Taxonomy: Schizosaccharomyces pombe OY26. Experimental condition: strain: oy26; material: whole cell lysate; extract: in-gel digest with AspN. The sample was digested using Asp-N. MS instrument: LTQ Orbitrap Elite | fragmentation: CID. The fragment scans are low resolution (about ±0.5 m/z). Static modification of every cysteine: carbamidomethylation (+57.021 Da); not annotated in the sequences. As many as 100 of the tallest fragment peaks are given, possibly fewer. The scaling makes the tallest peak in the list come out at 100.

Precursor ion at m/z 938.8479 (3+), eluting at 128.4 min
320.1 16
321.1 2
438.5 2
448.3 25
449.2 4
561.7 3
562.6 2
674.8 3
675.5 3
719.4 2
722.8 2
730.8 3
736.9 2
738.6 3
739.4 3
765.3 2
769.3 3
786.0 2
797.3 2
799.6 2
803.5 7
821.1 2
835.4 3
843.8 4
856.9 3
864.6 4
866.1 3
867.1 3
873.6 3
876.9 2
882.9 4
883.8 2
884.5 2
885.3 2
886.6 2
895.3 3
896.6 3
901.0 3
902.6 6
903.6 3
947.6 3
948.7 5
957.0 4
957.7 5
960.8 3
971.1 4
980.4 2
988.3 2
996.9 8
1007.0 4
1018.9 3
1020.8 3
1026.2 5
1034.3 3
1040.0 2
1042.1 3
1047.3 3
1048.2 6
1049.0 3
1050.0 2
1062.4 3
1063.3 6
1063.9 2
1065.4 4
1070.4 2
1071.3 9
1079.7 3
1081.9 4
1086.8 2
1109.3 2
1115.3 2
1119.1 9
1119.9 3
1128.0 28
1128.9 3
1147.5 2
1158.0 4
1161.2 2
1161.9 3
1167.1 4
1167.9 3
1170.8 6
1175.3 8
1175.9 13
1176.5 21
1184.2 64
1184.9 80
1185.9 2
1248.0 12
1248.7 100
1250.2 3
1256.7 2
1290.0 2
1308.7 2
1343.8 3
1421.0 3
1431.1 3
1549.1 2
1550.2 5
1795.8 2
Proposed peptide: DKIYISNLPLNLGEDQVVELLKPFG
Confidence in the match: secure, 99%
Mods: none; Chemical formula: C130H208N30O39; Precursor mass error: +0.1 ppm; Intensity explained: 32%; Bond coverage: 9 of 24; From protein: Splicing factor U2AF 59 kDa subunit (prp2, P36629); Measured neutral mass: 2813.522 Da; Stretches of unproven order: D1-S6, N7-L8, P9-E14, D15-V17, P23-G25
What each peak is: 320.1 [y3]; 448.3 [y4]; 449.2 [y4 isotope]; 786.0 [b14++]; 803.5 [y7]; 902.6 [y8]; 903.6 [y8 isotope]; 947.6 [b8]; 957.0 [b17++]; 1048.2 [y19++]; 1071.3 [b19++]; 1128.0 [b20++]; 1175.3 [b21-H2O++]; 1175.9 [b21-NH3++]; 1184.2 [b21++]; 1248.0 [b22++]